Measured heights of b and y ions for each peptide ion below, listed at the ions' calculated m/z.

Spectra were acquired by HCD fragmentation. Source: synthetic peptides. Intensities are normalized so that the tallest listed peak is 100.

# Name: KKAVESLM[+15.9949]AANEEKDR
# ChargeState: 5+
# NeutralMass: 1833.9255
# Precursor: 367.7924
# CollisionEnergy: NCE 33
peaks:
129.102;96(b2++) 175.119;100(y1) 209.624;6(y3++) 257.197;3(b2) 274.145;6(y4++)
290.146;45(y2) 322.192;9(b6++) 338.667;4(y5++) 378.734;18(b7++) 395.688;35(y6++)
418.241;46(y3) 431.207;35(y7++) 452.252;4(b8++) 466.725;37(y8++) 487.771;27(b9++)
503.240;4(y13+++) 547.283;39(y4) 556.345;8(b5) 643.377;20(b6) 676.326;27(y5)
790.369;20(y6) 861.406;5(y7)
END

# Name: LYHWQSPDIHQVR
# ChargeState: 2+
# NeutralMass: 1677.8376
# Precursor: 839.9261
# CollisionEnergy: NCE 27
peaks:
175.119;9(y1) 274.187;5(y2) 402.246;5(y3) 414.214;59(b3) 539.305;12(y4)
600.293;20(b4) 633.323;12(y10++) 652.389;23(y5) 701.852;100(y11++) 728.352;23(b5)
783.384;11(y12++) 815.383;15(b6) 864.469;33(y7) 951.501;45(y8) 1027.463;7(b8)
1079.559;49(y9) 1140.547;4(b9) 1265.639;56(y10) 1277.606;4(b10) 1402.698;3(y11)
1504.733;6(b12)
END

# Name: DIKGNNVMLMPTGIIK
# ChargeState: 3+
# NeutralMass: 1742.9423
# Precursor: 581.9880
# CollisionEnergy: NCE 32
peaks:
147.113;8(y1) 229.118;5(b2) 260.197;8(y2) 314.705;14(y6++) 321.664;9(b6++)
371.198;13(b7++) 373.281;2(y3) 380.225;3(y7++) 430.302;7(y4) 436.718;3(b8++)
493.260;2(b9++) 528.278;8(b5) 531.350;5(y5) 628.403;100(y6) 642.321;66(b6)
741.389;30(b7) 758.423;3(y14++) 759.443;36(y7) 985.514;7(b9) 1003.568;25(y9)
END

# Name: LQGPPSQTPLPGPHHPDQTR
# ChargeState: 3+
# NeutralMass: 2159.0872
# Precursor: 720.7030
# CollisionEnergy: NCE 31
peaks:
175.119;20(y1) 242.150;36(b2) 276.167;3(y2) 299.171;15(b3) 377.186;9(y6++)
404.225;32(y3) 445.715;4(y7++) 494.241;10(y8++) 519.252;4(y4) 522.752;5(y9++)
571.279;95(y10++) 616.305;90(y5) 627.821;9(y11++) 676.347;55(y12++) 726.871;37(y13++)
753.364;36(y6) 790.900;9(y14++) 834.416;29(y15++) 882.942;100(y16++) 931.469;26(y17++)
959.980;76(y18++) 987.476;7(y8) 1044.497;10(y9) 1141.550;61(y10) 1254.634;4(y11)
1351.687;31(y12) 1452.734;7(y13) 1764.878;4(y16)
END

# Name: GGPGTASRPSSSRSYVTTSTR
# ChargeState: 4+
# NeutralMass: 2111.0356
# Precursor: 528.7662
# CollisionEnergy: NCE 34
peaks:
115.050;2(b2) 175.119;4(y1) 212.103;2(b3) 269.124;2(b4) 276.167;1(y2)
283.151;1(y5++) 363.199;1(y3) 370.172;1(b5) 414.217;1(y7++) 441.209;1(b6)
464.246;2(y4) 476.907;1(y13+++) 557.952;6(y15+++) 565.294;4(y5) 579.299;1(y10++)
581.631;18(y16+++) 615.313;29(y17+++) 622.815;1(y11++) 634.321;100(y18+++) 664.362;1(y6)
666.672;16(y19+++) 714.857;7(y13++) 827.426;1(y7) 914.458;1(y8)
END

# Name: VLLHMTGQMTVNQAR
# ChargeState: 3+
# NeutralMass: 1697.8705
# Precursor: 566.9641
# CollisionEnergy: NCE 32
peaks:
175.119;14(y1) 213.160;12(b2) 246.156;8(y2) 374.215;10(y3) 440.739;3(b8++)
463.303;10(b4) 488.258;100(y4) 506.259;2(b9++) 556.783;2(b10++) 587.326;79(y5)
594.343;12(b5) 687.324;2(y12++) 688.374;77(y6) 695.391;9(b6) 752.412;12(b7)
819.414;31(y7) 880.471;51(b8) 1011.511;11(b9) 1112.559;2(b10)
END

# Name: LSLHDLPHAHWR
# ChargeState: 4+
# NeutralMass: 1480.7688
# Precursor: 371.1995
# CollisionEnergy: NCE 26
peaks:
175.119;5(y1) 201.123;10(b2) 226.137;1(b4++) 236.123;1(y5+++) 249.632;7(y3++)
268.474;1(y6+++) 283.650;1(b5++) 285.151;11(y4++) 305.168;1(b8+++) 353.680;11(y5++)
361.198;10(y2) 390.197;100(y9+++) 402.207;28(y6++) 427.892;17(y10+++) 451.266;1(b4)
456.902;58(y11+++) 458.749;9(y7++) 498.257;19(y3) 516.262;23(y8++) 566.293;8(b5)
569.294;26(y4) 584.792;42(y9++) 679.377;1(b6) 706.353;7(y5) 776.430;1(b7)
803.406;13(y6) 916.490;5(y7) 1031.517;2(y8)
END

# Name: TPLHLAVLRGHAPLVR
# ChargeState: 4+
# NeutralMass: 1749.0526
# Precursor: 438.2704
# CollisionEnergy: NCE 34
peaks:
175.119;56(y1) 199.108;7(b2) 242.666;57(y4++) 274.187;20(y2) 278.184;4(y5++)
281.671;3(b5++) 375.224;9(y7++) 387.271;35(y3) 449.251;27(b4) 480.297;62(y13+++)
484.324;77(y4) 501.316;10(b9++) 509.817;16(y9++) 517.991;6(y14+++) 550.342;14(y15+++)
555.361;9(y5) 559.351;34(y10++) 594.870;100(y11++) 598.357;17(b11++) 633.372;5(b6)
651.412;99(y12++) 719.941;33(y13++) 749.442;5(y7)
END

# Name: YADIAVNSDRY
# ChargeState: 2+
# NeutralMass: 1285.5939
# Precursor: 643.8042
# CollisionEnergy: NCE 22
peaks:
182.081;1(y1) 235.108;24(b2) 338.182;3(y2) 350.135;51(b3) 412.698;1(y7++)
453.209;4(y3) 463.219;21(b4) 469.241;1(y8++) 526.754;4(y9++) 534.256;25(b5)
540.241;11(y4) 553.267;7(b10++) 562.273;2(y10++) 633.324;15(b6) 654.284;53(y5)
747.367;2(b7) 753.353;61(y6) 824.390;100(y7) 834.399;1(b8) 937.474;17(y8)
949.426;1(b9) 1052.501;41(y9) 1105.527;1(b10) 1123.538;7(y10)
END

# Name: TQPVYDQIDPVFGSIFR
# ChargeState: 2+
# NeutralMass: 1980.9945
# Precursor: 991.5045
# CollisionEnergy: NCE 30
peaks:
175.119;12(y1) 230.114;38(b2) 322.187;3(y2) 327.166;5(b3) 426.235;8(b4)
522.303;3(y4) 579.325;14(y5) 589.298;5(b5) 726.393;17(y6) 778.891;3(y13++)
832.384;8(b7) 876.951;100(y15++) 922.515;83(y8) 940.981;4(y16++) 945.468;6(b8)
1037.542;50(y9) 1150.625;25(y10) 1278.684;17(y11) 1393.711;22(y12) 1556.774;29(y13)
1655.843;5(y14) 1752.896;23(y15)
END